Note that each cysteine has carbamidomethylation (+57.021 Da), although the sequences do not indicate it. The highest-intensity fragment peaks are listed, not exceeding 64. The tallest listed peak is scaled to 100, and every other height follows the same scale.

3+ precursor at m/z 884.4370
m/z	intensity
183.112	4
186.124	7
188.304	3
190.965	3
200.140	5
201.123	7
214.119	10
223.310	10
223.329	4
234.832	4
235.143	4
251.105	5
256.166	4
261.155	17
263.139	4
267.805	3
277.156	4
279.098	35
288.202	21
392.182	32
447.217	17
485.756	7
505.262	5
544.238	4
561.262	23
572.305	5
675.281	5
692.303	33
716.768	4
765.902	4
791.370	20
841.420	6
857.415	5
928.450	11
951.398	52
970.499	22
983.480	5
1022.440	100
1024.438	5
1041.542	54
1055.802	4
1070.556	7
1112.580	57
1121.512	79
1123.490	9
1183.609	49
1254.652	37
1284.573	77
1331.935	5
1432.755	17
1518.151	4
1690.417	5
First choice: ISAGKDPMGLAAAALYVACVMNGENK
Estimated confidence: 0.99
Modifications: only the fixed ones | Calculated mass: 2650.2917 Da | Intensity explained: 77% | Backbone bonds with an ion: 17 of 25 | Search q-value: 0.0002 | Protein: Transcription initiation factor IIB (tfb1, A0A060HC45)
Marked peaks: 261.155 (y2) | 447.217 (y4) | 561.262 (y5) | 692.303 (y6) | 791.370 (y7) | 951.398 (y8) | 1022.440 (y9) | 1121.512 (y10) | 1284.573 (y11) | 201.123 (b2) | 572.305 (b6) | 857.415 (b9) | 970.499 (b10) | 485.756 (b10²⁺) | 1041.542 (b11) | 1112.580 (b12) | 1183.609 (b13) | 1254.652 (b14) | 765.902 (b16²⁺) | 544.238 (y5-NH3) | 675.281 (y6-NH3) | 983.480 (y19-NH3²⁺) | 183.112 (b2-H2O) | 186.124 (int. GK) | 214.119 (int. AAA) | 235.143 (int. YV-CO) | 256.166 (int. LAA) | 263.139 (int. YV) | 277.156 (int. LY)

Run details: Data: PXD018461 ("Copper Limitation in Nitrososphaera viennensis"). Taxon: Nitrososphaera viennensis EN76. Experimental condition: strain: EN76; material: cells; treatment: copper limitation (TETA chelator); time: 13 days; extract: TRIzol protein extract. The enzyme used for digestion was trypsin. The peptides were measured on Q Exactive Plus. Processing: isotope clusters collapsed and converted to charge 1; other peaks left as measured.